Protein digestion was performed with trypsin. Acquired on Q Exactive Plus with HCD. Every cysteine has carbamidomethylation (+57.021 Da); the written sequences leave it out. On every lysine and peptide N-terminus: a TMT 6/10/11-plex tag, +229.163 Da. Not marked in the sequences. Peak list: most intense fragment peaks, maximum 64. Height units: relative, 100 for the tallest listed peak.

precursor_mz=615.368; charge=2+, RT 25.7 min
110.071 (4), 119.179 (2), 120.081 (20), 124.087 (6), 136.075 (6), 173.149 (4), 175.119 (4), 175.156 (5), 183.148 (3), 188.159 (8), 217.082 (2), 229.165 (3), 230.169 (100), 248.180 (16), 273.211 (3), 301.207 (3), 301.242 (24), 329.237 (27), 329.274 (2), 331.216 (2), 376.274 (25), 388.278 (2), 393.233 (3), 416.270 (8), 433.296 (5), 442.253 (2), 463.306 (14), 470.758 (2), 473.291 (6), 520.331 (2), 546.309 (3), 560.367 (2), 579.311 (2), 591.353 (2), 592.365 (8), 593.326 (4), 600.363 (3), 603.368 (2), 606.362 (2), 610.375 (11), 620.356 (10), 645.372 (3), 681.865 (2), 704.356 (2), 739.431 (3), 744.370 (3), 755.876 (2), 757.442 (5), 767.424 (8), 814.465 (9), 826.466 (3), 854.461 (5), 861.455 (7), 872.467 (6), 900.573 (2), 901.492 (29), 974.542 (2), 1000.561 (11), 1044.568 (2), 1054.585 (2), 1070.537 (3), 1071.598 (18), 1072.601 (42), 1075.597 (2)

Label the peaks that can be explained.
y(1) 376.274, y(2) 463.306, y(3) 610.375, y(4) 757.442, y(5) 814.465, y(6) 901.492, b(1) 329.237, b(2) 416.270, b(3) 473.291, b(4) 620.356, b(5) 767.424, b(6) 854.461, y(3)-H2O 592.365, y(4)-H2O 739.431, y(6)-H2O 2+ 442.253, a(1) 301.242, a(2) 388.278, a(6) 826.466, precursor-H2O 2+ 606.362, imm. F 120.081, tag ion 230.169

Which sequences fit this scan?
VSGFFSK
Confidence: firm

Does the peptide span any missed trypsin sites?
None were missed.

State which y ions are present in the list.
y1, y2, y3, y4, y5 and y6.

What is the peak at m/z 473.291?
The peak at m/z 473.291 is assigned to b(3), which represents the first 3 residues (VSG), charge 1+.